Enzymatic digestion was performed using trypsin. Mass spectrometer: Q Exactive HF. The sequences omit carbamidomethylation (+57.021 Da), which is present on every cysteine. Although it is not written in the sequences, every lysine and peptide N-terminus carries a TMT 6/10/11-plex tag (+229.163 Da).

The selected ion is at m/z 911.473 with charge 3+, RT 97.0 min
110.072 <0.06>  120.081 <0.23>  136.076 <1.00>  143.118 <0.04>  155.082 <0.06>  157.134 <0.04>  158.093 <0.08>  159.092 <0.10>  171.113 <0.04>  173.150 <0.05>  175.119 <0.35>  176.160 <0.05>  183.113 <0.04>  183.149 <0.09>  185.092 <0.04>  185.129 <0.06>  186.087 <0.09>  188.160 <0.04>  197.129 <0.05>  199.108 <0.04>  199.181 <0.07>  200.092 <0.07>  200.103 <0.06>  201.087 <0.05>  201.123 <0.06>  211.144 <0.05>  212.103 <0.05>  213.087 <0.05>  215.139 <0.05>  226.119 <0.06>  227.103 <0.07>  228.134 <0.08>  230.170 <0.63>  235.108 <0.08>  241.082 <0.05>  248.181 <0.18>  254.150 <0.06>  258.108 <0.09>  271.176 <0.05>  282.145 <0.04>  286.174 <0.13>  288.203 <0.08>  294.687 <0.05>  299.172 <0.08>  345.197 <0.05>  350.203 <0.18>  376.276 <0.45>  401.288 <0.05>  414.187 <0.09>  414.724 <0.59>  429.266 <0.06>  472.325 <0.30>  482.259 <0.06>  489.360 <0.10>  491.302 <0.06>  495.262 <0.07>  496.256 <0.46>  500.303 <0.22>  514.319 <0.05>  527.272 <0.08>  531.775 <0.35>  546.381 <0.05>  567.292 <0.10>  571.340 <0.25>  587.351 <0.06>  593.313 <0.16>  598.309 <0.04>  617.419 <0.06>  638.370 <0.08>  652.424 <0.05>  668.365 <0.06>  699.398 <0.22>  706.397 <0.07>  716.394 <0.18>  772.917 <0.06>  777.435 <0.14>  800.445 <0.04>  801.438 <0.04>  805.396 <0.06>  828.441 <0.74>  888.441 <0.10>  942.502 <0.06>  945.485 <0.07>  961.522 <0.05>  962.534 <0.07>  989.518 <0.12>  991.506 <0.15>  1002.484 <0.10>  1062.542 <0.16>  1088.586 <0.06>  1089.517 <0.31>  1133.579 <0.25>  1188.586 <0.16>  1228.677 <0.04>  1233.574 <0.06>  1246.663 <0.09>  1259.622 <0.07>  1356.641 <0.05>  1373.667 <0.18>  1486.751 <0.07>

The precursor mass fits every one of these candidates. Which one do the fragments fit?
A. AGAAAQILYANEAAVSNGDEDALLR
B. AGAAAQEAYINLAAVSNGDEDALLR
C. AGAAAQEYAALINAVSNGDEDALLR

Which one? C, AGAAAQEYAALINAVSNGDEDALLR. Counting the matched b and y ions gives 15 for A, 17 for B and 22 for C.

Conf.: firm, 99%
Annotation:
y1	175.119
y2	288.203
y3	401.288
y4	472.325
y5	587.351
y6	716.394
y8	888.441
y9	1002.484
y10	1089.517
y11	1188.586
y12	1259.622
y13	1373.667
y14	1486.751
b3	429.266
b4	500.303
b5	571.340
b6	699.398
b7	828.441
b8	991.506
b9	1062.542
b10	1133.579
b11	1246.663
y1-NH3	158.093
y2-NH3	271.176
y13-NH3	1356.641
a7	800.445
AV-CO internal	143.118
AL-CO internal	157.134
AV internal	171.113
AL internal	185.129
NA internal	186.087
AQ internal	200.103
IN internal	228.134
YA internal	235.108
QE internal	258.108
INA internal	299.172
Y immonium	136.076
cleaved tag	230.170
Likely also present: AM[Oxidation]LEDIAVLTGGQLITEDAGLK (3+), giving y1 376.276, y2 489.360, y3 546.381, y4 617.419, b5 805.396, y7 962.534, b7 989.518, b8 1088.586